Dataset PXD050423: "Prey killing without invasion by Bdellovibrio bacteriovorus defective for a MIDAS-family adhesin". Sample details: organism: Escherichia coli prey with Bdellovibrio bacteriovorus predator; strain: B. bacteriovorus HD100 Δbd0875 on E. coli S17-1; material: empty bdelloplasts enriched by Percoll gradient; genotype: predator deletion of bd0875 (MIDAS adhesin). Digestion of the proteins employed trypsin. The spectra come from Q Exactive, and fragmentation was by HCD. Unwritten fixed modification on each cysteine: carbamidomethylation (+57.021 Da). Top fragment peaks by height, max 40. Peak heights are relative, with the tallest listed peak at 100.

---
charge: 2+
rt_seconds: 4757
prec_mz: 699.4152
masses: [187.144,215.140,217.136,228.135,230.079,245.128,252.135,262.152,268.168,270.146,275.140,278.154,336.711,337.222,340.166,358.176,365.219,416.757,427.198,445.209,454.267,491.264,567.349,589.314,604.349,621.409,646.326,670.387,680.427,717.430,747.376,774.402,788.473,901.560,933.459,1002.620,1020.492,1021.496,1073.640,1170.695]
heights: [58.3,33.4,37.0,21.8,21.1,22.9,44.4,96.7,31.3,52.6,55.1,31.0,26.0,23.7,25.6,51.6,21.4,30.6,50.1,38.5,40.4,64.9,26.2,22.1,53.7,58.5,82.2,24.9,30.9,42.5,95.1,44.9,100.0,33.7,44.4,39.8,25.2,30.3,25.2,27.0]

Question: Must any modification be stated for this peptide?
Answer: No.

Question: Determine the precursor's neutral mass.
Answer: Take the m/z, subtract 1.00728, multiply what remains by 2, and you get 1396.816 Da.

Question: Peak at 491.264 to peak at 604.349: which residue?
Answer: The step is 113.085; leucine or isoleucine (L/I) has residue mass 113.084 and matches it.

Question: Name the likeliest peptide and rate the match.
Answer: GAVPATIAIIGGVMK
Estimated probability: 99%

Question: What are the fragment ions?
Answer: 228.135 [b(3)], 252.135 [internal PAT-H2O], 268.168 [internal AVP], 270.146 [internal PAT], 278.154 [y(2)], 454.267 [internal PATIA], 491.264 [y(5)], 567.349 [internal PATIAI], 604.349 [y(6)], 717.430 [y(7)], 788.473 [y(8)], 901.560 [y(9)], 1073.640 [y(11)], 1170.695 [y(12)]

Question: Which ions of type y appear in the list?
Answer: y2, y5, y6, y7, y8, y9, y11 and y12.